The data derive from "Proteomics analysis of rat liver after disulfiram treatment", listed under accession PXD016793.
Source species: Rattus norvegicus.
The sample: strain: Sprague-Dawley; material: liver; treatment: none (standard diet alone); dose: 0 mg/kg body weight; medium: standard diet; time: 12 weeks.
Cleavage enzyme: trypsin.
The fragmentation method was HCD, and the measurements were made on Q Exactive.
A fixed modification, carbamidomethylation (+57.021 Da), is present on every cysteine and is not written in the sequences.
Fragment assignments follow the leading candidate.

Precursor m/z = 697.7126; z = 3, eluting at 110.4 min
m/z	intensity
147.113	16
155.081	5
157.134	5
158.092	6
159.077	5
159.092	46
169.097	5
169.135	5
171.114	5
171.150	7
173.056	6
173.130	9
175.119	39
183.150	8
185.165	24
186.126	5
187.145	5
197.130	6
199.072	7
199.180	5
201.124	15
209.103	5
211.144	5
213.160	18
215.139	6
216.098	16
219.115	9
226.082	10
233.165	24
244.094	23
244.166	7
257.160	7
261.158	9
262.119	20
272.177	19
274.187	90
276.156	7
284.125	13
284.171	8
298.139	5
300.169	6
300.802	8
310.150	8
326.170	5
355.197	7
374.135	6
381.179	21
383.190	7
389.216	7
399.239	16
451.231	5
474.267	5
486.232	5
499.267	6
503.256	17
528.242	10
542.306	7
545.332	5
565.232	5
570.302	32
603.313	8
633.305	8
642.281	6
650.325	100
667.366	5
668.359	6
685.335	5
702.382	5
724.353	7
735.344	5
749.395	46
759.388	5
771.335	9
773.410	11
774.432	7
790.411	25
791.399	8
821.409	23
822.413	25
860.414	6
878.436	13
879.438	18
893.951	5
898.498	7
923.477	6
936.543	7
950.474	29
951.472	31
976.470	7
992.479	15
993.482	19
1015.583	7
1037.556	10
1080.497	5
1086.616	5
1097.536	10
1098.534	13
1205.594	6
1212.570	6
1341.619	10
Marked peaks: 147.113: y1, 276.156: y2, 545.332: y5, 774.432: y7, 1015.583: y10, 1086.616: y11, 790.411: y16(2+), 213.160: b2, 399.239: b3, 503.256: b9(2+), 185.165: a2, 159.092: imm(W)
Peptide: VLWIPGSDHAGIATQAVVEK (confidence 90%)
Modifications: none | Monoisotopic mass: 2090.1160 Da | Mass error: -0.0 ppm | Share of listed intensity explained: 15% | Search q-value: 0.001 | Organism: Rattus norvegicus | Measured neutral mass: 2090.116 Da